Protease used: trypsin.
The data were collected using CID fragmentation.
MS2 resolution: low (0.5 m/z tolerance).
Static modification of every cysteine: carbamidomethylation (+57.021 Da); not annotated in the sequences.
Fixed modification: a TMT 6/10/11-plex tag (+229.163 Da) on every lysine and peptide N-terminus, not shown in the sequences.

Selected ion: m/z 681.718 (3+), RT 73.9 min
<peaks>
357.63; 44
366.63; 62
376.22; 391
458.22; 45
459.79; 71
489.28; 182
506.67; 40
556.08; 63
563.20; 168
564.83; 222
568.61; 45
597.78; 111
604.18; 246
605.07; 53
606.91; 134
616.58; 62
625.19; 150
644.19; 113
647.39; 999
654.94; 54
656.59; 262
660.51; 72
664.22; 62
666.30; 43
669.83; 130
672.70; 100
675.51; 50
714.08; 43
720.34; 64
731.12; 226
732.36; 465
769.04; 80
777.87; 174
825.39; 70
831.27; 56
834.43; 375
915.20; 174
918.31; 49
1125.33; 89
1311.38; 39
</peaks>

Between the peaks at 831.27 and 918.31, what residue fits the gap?
Delta = 87.04; match: serine (S) (residue mass 87.03).

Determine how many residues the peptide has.
Residues: 15.

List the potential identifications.
DIDASPSPLSVQDLK [high, 99%]

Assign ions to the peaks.
- y4++, 366.63
- y1, 376.22
- y6++, 459.79
- y2, 489.28
- b8++, 506.67
- b9++, 563.20
- y8++, 564.83
- b10-H2O++, 597.78
- y3, 604.18
- y3 M+1, 605.07
- b10++, 606.91
- b4, 644.19
- b11-H2O++, 647.39
- y10++ or b11++, 656.59
- b12++, 720.34
- b5, 731.12
- y4, 732.36
- b13++, 777.87
- b14-H2O++, 825.39
- y5, 831.27
- b14++, 834.43
- b7, 915.20
- y6, 918.31
- b9, 1125.33
- b11, 1311.38

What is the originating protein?
SURP and G-patch domain-containing protein 1 (Sugp1, Q8CH02), residues 403 to 417.

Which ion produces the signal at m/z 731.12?
Peak at m/z 731.12, assigned b5: the first 5 residues (DIDAS), charge 1+.